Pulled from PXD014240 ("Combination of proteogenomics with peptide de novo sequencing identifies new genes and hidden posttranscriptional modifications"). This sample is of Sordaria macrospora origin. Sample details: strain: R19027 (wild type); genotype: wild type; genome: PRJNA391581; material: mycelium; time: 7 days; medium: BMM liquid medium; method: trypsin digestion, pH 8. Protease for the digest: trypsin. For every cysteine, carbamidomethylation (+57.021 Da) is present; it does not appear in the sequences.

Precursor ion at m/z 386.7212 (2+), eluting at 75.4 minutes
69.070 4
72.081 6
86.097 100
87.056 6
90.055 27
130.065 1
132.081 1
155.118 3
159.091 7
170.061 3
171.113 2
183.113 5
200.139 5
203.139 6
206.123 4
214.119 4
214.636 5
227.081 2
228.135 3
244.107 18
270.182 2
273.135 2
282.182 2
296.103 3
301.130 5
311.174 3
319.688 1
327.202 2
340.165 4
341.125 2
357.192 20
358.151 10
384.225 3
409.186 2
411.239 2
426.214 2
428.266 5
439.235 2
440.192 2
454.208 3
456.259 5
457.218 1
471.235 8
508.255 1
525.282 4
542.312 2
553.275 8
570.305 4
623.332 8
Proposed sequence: WGLVNIA - 0.95
Molecular formula: C37H57N9O9
Protein match: Hemerythrin-like domain-containing protein (SMACR_01557, A0A8S8ZWT3)
Position in protein: 264-270
Neutral mass: 771.428 Da
Order not fixed by the main ion series: W1-G2
Marked peaks: immonium V at 72.081; immonium L/I at 86.097; immonium N at 87.056; y1 at 90.055; immonium W at 159.091; int GL at 171.113; int NI-CO at 200.139; y2 at 203.139; int VN at 214.119; int NI at 228.135; b2 at 244.107; int GLV at 270.182; int LVN at 327.202; b3 at 357.192; int GLVN at 384.225; a4 at 428.266; b4 at 456.259; a5 at 542.312; b5-NH3 at 553.275; b5 at 570.305